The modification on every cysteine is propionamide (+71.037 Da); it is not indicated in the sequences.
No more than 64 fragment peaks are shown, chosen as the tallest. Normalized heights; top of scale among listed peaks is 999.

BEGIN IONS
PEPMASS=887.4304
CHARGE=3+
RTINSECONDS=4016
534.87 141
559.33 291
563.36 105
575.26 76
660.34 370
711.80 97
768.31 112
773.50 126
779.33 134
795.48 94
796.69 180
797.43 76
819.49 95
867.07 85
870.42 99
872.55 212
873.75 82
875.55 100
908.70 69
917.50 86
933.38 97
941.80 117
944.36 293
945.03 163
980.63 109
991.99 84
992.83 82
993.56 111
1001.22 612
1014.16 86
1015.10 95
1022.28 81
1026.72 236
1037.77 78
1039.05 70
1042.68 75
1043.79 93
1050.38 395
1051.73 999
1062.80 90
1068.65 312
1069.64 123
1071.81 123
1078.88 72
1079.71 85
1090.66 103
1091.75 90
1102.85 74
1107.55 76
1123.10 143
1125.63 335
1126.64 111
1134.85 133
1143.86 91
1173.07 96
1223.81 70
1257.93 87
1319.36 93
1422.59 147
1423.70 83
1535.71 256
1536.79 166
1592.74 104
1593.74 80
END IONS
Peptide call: M[+15.9949]GGISGPYPDSDTAGIGPVVLTPEWK (90%)
PTMs: oxidation on M1
Theoretical neutral mass: 2659.2840 Da
Error: -5.5 ppm
Explained intensity: 62%
Backbone bonds with an ion: 11 of 25
Stretches of unproven order: M1-I4, S5-G6, P7-Y8, P9-G15, P18-V19, P23-W25
Assigned peaks:
* 534.87 = y9^2
* 559.33 = y4
* 563.36 = y10^2
* 660.34 = y5
* 711.80 = b15^2
* 768.31 = b16^2
* 773.50 = y6
* 779.33 = b8
* 872.55 = y7
* 873.75 = y7 13C
* 941.80 = y18^2
* 944.36 = b20^2
* 991.99 = b21-H2O^2
* 1001.22 = b21^2
* 1014.16 = y19-H2O^2
* 1042.68 = b22-H2O^2
* 1051.73 = b22^2
* 1068.65 = y9
* 1069.64 = y9 13C
* 1071.81 = y20^2
* 1107.55 = y10-H2O
* 1125.63 = y10
* 1126.64 = y10 13C
* 1143.86 = y22^2
* 1257.93 = b25^2
* 1422.59 = b15
* 1423.70 = b15 13C
* 1535.71 = b16
* 1536.79 = b16 13C
* 1592.74 = b17
* 1593.74 = b17 13C

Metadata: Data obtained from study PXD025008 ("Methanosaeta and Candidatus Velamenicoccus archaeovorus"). Sample details: run type: fraction series; organism: Methanosaeta and Candidatus Velamenicoccus archaeovorus (enrichment culture); material: cells; medium: methanogenic medium with limonene as carbon source; fraction: gel slice 10. The sample was digested using trypsin. Instrument = LTQ Orbitrap Velos; fragmentation = CID. Expect fragment mass errors of up to 0.5 m/z.